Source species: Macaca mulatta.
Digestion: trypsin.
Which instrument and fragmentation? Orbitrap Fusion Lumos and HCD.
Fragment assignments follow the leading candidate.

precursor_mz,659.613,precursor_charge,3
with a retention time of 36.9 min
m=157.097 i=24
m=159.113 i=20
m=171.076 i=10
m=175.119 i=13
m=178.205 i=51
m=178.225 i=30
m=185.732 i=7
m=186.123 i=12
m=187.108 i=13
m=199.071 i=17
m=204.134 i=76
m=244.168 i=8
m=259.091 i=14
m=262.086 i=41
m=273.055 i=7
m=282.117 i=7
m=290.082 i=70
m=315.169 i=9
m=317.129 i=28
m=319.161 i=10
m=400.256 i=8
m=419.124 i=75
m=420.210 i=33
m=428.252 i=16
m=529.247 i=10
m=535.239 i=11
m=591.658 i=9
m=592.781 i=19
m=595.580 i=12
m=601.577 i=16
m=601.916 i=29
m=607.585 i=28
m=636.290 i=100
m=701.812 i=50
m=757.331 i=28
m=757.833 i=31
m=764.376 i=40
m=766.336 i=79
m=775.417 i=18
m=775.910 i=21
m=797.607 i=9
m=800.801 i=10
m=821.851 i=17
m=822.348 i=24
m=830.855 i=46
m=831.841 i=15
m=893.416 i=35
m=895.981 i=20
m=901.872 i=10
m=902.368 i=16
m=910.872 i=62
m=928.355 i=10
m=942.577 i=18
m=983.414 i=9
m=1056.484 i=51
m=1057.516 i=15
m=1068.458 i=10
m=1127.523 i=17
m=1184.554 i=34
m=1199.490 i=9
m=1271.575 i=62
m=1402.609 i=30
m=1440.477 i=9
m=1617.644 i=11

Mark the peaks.
204.134 → y2 +GK
319.161 → y3 +D
420.210 → y4 +T
535.239 → y5 +D
636.290 → y6 +T
764.376 → y7 +K
893.416 → y8 +E
1056.484 → y9 +Y
1127.523 → y10 +A
1184.554 → y11 +G
592.781 → y11^2+
1271.575 → y12 +S
1402.609 → y13 +M
701.812 → y13^2+
766.336 → y14^2+ +E
830.855 → y15^2+ +E
910.872 → y16^2+ +C(cam)
607.585 → y16^3+
157.097 → b2 +GV
317.129 → b3 +C(cam)
186.123 → y2-H2O
187.108 → y2-NH3
757.331 → y14-H2O^2+
821.851 → y15-H2O^2+
822.348 → y15-NH3^2+
901.872 → y16-H2O^2+
902.368 → y16-NH3^2+
259.091 → EE internal
262.086 → C(cam)E-CO internal
290.082 → C(cam)E internal
419.124 → C(cam)EE internal
757.833 → y14-H2O^2+ isotope

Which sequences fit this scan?
GVC(cam)EEMSGAYEKTDTDGK
Match confidence: very high
Next best: -